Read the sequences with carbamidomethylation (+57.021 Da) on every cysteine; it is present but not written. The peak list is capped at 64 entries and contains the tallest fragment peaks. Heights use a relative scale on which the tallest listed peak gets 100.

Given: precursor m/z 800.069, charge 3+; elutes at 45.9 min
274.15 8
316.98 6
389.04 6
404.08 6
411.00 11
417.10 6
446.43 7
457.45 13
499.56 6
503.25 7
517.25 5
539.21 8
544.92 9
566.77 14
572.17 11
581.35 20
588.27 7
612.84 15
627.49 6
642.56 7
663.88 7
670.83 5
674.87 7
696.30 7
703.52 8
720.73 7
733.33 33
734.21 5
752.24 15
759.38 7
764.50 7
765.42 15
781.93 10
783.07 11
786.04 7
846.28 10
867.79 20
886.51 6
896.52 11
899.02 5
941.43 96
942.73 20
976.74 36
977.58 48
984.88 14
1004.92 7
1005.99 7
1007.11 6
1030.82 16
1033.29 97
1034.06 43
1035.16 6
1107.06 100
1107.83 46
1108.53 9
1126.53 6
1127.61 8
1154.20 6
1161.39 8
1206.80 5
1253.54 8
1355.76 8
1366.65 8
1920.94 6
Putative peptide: GKFIAFLDDDDEWISEKLEK [0.99]
Modifications: none
Chemical formula: C110H164N24O36
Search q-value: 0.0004
Organism: Trichococcus patagoniensis
Precursor neutral mass: 2397.185 Da
Residues whose order the peaks leave open: G1-K2, A5-D8, S15-K17, L18-E19
Labelled peaks: b4 (446.43) | y12+++ (503.25) | y9++ (581.35) | b17+++ (670.83) | b12-H2O++ (674.87) | y11++ (696.30) | y6 (733.33) | y6 iso1 (734.21) | b7-H2O (759.38) | y7 (846.28) | y14++ or b15-H2O++ (867.79) | y15++ or b16++ (941.43) | y16++ (976.74) | y17++ (1033.29) | y18++ (1107.06) | b19++ (1126.53) | b12 (1366.65)

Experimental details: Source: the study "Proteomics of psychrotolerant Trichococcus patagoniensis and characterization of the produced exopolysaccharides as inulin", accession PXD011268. Organism(s): Trichococcus patagoniensis. The sample was digested using trypsin. Spectra from LTQ Orbitrap, fragmentation method CID. Fragment masses are of low resolution, good to about 0.5 m/z.